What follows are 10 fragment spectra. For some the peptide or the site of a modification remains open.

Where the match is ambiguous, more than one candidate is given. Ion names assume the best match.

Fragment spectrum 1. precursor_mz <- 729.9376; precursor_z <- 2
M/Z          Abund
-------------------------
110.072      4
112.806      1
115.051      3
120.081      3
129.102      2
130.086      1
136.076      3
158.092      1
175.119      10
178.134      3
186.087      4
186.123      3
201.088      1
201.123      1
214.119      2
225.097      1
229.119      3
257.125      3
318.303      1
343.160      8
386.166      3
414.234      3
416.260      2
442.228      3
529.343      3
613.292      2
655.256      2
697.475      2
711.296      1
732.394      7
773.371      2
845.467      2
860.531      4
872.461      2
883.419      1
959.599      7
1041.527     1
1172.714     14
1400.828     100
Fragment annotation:
- y8, 860.53
- y9, 959.60
- y1-H2O, 129.10
- y1-NH3, 130.09
- y2-NH3, 201.12
- Imm-F, 120.08
Ranking:
#1 KTNGVVSFVPVLAK (prob. 0.60)

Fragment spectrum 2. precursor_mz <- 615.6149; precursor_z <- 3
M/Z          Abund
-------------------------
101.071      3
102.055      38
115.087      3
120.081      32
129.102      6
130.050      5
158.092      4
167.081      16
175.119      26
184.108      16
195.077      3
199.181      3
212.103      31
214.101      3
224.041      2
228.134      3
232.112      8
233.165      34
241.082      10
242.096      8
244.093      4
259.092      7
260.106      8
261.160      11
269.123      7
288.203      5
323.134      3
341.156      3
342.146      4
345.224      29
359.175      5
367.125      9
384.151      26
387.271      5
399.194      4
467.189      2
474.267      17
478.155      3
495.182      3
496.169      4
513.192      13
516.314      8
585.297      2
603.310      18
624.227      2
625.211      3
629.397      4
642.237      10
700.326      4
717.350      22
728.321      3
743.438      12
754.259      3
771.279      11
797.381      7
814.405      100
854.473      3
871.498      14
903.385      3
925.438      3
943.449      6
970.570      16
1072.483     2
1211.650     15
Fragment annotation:
- y1, 175.12
- y2, 288.20
- y3, 345.22
- y4, 474.27
- y5, 603.31
- y6, 717.35
- y7, 814.41
- y8, 943.45
- y9, 1072.48
- b2, 261.16
- y1-NH3, 158.09
- y5-H2O, 585.30
- y6-NH3, 700.33
- y7-NH3, 797.38
- y7-NH3^2, 399.19
- y8-H2O, 925.44
- a2, 233.17
- internal PN-CO, 184.11
- internal PN, 212.10
- internal EE-H2O, 241.08
- internal NE, 244.09
- internal EE, 259.09
- internal PNG, 269.12
- internal PNGD, 384.15
- internal PNGDE, 513.19
- internal PNGDEE, 642.24
- Imm-E, 102.06
- Imm-F, 120.08
Ranking:
#1 IFPNGDEEEPNEEGLR (prob. 0.99)
Species: Bacillus subtilis

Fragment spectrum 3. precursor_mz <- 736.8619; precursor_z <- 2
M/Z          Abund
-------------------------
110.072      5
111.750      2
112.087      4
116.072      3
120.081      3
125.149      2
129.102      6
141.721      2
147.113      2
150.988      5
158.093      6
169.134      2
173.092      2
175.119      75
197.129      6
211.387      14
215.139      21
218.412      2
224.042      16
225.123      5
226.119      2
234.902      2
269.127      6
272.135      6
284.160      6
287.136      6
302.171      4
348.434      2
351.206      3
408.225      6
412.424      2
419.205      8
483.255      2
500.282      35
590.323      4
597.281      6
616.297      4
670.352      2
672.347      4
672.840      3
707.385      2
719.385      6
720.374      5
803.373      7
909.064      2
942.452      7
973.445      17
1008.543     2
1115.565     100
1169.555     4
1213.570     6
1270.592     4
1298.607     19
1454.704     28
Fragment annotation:
- y1, 175.12
- y4, 500.28
- y6, 803.37
- y9, 1115.57
- y11^2, 672.35
- b6, 670.35
- b8, 973.45
- b10, 1169.56
- b11, 1298.61
- y1-NH3, 158.09
- y2-NH3, 287.14
- y4-NH3, 483.26
- y7-NH3, 942.45
- y10-NH3, 1213.57
- b2-H2O, 225.12
- a2, 215.14
- internal PV-CO, 169.13
- internal PV, 197.13
- Imm-R-NH3, 112.09
Ranking:
#1 EIDGVRC[+71.0371]EPVER (prob. 0.90)
Species: Bacillus subtilis

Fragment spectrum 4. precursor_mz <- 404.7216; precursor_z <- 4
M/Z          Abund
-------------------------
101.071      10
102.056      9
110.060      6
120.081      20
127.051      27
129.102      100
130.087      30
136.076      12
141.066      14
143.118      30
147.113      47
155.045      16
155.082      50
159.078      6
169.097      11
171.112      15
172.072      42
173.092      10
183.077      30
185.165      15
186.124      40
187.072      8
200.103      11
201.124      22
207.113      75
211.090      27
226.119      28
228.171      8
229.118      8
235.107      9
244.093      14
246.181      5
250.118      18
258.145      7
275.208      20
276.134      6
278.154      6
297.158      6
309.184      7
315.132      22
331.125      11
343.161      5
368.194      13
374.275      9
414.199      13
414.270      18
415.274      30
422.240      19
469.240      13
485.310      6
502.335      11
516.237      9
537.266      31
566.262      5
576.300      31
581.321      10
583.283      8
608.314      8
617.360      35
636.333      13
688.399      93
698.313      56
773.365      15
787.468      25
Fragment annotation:
- y1, 147.11
- y2, 275.21
- y3, 374.28
- y4, 502.34
- y5, 617.36
- y5^2, 309.18
- y6, 688.40
- y7, 787.47
- y1-H2O, 129.10
- y1-NH3, 130.09
- y4-NH3, 485.31
- b2-H2O, 183.08
- b4-H2O, 368.19
- b5-H2O, 469.24
- b6-H2O, 583.28
- b7-H2O, 698.31
- a1, 102.06
- a2, 173.09
- internal ADQ, 315.13
- internal TND, 331.13
- internal NDL, 343.16
- internal VADQ, 414.20
- Imm-Q, 101.07
Ranking:
#1 EAGKTNDLVADQVKK (prob. 0.99)
Species: Bacillus subtilis

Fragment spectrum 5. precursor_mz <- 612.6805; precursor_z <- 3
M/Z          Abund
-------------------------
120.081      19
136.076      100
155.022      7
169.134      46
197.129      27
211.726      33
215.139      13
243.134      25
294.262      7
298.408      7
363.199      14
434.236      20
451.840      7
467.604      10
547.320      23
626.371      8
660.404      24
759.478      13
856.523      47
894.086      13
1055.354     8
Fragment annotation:
- y3, 363.20
- y4, 434.24
- y5, 547.32
- y6, 660.40
- y7, 759.48
- y8, 856.52
- b2, 243.13
- a2, 215.14
- internal PV-CO, 169.13
- internal PV, 197.13
- Imm-F, 120.08
- Imm-Y, 136.08
Ranking:
#1 LEIFSGLGYPVLLATSR (prob. 0.90)
Species: Bacillus subtilis

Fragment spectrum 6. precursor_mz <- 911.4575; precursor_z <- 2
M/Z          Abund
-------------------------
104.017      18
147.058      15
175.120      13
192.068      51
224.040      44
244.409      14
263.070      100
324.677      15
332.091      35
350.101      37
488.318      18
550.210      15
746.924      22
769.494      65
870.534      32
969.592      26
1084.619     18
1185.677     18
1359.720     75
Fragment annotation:
- y1, 175.12
- y4, 488.32
- y7, 769.49
- y8, 870.53
- y9, 969.59
- y10, 1084.62
- y11, 1185.68
- y12, 1359.72
- b2, 263.07
- b3, 350.10
- b3-H2O, 332.09
Ranking:
#1 M[+15.9949]DSLC[+71.0371]TDVTPAIILSR (prob. 0.90)
Species: Bacillus subtilis

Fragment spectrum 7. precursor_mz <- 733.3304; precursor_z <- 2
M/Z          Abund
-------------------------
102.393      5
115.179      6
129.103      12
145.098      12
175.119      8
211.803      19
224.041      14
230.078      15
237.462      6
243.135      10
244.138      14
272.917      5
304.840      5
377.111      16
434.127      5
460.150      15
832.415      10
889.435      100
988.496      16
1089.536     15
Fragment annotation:
- y1, 175.12
- y8, 832.42
- y9, 889.44
- y10, 988.50
- y11, 1089.54
- b2, 230.08
- b3, 377.11
- b4-H2O, 460.15
Ranking:
#1 DNM(ox)TVGVGAGQMNR (prob. 0.90)
Species: Bacillus subtilis

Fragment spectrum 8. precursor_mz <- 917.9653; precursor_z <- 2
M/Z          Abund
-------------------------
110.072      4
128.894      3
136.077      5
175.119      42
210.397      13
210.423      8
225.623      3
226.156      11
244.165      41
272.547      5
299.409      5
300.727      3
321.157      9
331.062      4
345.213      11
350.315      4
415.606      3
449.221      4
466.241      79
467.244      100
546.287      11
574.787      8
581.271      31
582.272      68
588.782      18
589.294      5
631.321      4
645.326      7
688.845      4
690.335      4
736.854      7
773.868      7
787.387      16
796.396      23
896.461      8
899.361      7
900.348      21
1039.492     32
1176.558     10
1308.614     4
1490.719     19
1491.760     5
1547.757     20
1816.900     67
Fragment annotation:
- y2, 244.17
- y3, 345.21
- y5, 546.29
- b9, 1039.49
- b10, 1176.56
- b10^2, 588.78
- b11^2, 645.33
- b12^2, 688.85
- b13, 1490.72
- y2-H2O, 226.16
- b13-H2O^2, 736.85
- b14-H2O^2, 787.39
- Imm-H, 110.07
Ranking:
#1 MTHVLRGEDHISNTPK (prob. 0.85)
Species: Bacillus subtilis

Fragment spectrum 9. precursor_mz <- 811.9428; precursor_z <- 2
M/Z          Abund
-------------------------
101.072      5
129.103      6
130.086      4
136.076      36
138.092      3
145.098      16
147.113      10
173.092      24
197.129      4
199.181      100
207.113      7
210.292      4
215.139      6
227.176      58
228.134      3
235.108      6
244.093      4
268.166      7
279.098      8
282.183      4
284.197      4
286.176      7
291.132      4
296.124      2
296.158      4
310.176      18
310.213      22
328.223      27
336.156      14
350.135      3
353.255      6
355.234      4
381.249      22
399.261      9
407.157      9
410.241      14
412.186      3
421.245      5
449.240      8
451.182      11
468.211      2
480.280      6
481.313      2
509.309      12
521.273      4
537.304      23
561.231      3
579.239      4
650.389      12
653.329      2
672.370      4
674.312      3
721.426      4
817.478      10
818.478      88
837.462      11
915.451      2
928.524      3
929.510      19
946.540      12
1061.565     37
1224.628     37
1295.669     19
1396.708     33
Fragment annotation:
- y1, 147.11
- y2, 310.18
- y4, 480.28
- y5, 537.30
- y6, 650.39
- y7, 721.43
- y8, 818.48
- y9, 946.54
- y10, 1061.57
- y11, 1224.63
- y12, 1295.67
- y13, 1396.71
- b2, 227.18
- b3, 328.22
- b4, 399.26
- y1-H2O, 129.10
- y1-NH3, 130.09
- y9-NH3, 929.51
- b3-H2O, 310.21
- b4-H2O, 381.25
- a2, 199.18
- internal TA-CO, 145.10
- internal TA, 173.09
- internal IT-H2O, 197.13
- internal AY-CO, 207.11
- internal IT, 215.14
- internal GAV, 228.13
- internal AY, 235.11
- internal DQ, 244.09
- internal ITA-H2O, 268.17
- internal YD, 279.10
- internal PAL, 282.18
- internal ITA, 286.18
- internal TAY, 336.16
- internal AYD, 350.14
- internal YDQ, 407.16
- internal QPAL, 410.24
- internal DQPA, 412.19
- internal ITAY, 449.24
- internal TAYD, 451.18
- internal PALGAV, 509.31
- Imm-Q, 101.07
- Imm-Y, 136.08
Ranking:
#1 LITAYDQPALGAVYK (prob. 0.99)
Species: Bacillus subtilis

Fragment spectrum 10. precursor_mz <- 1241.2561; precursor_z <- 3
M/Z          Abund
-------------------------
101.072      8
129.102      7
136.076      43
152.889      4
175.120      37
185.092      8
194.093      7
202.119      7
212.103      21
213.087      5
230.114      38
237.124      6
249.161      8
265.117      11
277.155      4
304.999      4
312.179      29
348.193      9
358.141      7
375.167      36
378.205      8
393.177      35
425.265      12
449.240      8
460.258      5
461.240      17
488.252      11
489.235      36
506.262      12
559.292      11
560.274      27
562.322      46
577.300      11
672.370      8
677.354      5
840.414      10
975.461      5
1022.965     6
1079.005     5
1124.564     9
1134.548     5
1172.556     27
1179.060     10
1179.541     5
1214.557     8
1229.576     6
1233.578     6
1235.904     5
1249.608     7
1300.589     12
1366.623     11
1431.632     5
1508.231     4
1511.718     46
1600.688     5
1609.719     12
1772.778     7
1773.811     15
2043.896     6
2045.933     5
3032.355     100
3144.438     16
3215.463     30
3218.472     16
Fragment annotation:
- y1, 175.12
- y2, 312.18
- y3, 425.27
- y4, 562.32
- y5, 677.35
- y6, 840.41
- y9, 1172.56
- y12, 1511.72
- y17, 2043.90
- y18^2, 1079.01
- y22^2, 1249.61
- y27, 3032.36
- b2, 230.11
- b3, 393.18
- b4, 506.26
- b5, 577.30
- b13, 1366.62
- y19-NH3^2, 1134.55
- b2-H2O, 212.10
- b2-NH3, 213.09
- b3-H2O, 375.17
- b4-H2O, 488.25
- b4-NH3, 489.24
- b5-H2O, 559.29
- b5-NH3, 560.27
- b6-H2O, 672.37
- b9-NH3, 975.46
- a1, 101.07
- a2, 202.12
- internal TY-CO, 237.12
- internal YI-CO, 249.16
- internal TY, 265.12
- internal YI, 277.16
- internal YIA, 348.19
- internal TYI, 378.21
- internal TYIA, 449.24
- Imm-Y, 136.08
Ranking:
#1 QTYIALGNMMTAAAQIGVDSC[+71.0371]PIEGFQYDHIHR (prob. 0.90)
Species: Bacillus subtilis

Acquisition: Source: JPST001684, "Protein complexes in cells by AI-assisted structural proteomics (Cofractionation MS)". The material is from Bacillus subtilis subsp. subtilis str. 168. Proteins were digested with trypsin. Instrument of acquisition: Q Exactive.